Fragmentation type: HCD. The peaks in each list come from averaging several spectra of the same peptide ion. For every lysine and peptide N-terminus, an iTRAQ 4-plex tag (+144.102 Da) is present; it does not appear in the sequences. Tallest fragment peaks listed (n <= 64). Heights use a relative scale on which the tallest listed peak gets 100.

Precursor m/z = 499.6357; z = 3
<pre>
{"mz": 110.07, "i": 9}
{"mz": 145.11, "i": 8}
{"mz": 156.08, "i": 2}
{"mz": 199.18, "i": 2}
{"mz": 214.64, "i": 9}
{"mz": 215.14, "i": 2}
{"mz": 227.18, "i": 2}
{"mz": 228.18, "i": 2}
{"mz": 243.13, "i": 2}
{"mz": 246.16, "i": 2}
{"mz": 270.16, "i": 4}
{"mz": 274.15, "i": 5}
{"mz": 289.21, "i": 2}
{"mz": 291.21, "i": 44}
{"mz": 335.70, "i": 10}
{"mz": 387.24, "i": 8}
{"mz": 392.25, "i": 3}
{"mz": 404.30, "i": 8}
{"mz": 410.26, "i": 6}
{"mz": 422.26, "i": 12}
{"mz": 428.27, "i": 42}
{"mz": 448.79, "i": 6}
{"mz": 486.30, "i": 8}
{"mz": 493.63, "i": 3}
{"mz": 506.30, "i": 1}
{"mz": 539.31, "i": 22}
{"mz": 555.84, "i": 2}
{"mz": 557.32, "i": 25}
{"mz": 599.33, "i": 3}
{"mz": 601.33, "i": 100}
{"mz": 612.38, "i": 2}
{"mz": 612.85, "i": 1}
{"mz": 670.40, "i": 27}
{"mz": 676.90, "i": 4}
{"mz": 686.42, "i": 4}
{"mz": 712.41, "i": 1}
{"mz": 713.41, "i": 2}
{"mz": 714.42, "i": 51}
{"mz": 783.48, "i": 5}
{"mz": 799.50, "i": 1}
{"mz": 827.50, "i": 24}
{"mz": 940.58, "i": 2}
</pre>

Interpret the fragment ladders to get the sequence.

The 3+ precursor ion, m/z 499.6357, has neutral mass 1495.885 Da.

y series | from C-terminus | start H2O + H+ (19.018):
y1 291.21: +272.19 = K(+144.10)
y2 428.27: +137.06 = H
y3 557.32: +129.05 = E
y4 670.40: +113.08 = L/I
y5 783.48: +113.08 = L/I
From the final y ion to the full peptide (MH+): 713.41 = unidentified residues

In the b series, reading runs from the N-terminus and begins at a proton (1.007):
b1 274.15: +273.14 = E with the terminal +144.10
b2 387.24: +113.09 = L/I
b3 486.30: +99.06 = V
b4 601.33: +115.03 = D
b5 714.42: +113.09 = L/I
b6 827.50: +113.08 = L/I
b7 940.58: +113.08 = L/I
Step from the last b ion to MH+ less water: 538.30 = unidentified residues

Calculated mass 1495.885 Da; matched peptide EIVDILLEHK. Telling L from I takes more than these masses.

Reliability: 0.99
Peak assignments: 601.33 [b_4], 714.42 [b_5], 291.21 [y_1], 428.27 [y_2], 670.40 [y_4], 557.32 [y_3], 827.50 [b_6], 539.31 [y_3-18], 335.70 [y_4^2], 214.64 [y_2^2], 110.07 [H immonium], 486.30 [b_3], 145.11 [cleaved tag], 387.24 [b_2], 410.26 [y_2-18], 448.79 [y_6^2], 783.48 [y_5], 274.15 [b_1], 270.16 [y_3-18^2], 686.42 [a_5], 392.25 [y_5^2], 493.63 [parent-18^3], 940.58 [b_7], 227.18 [int(IL)], 555.84 [y_8^2], 215.14 [int(LE-28)], 246.16 [a_1], 243.13 [int(LE)], 612.38 [y_9^2], 199.18 [int(IL-28)], 799.50 [a_6], 506.30 [y_7^2]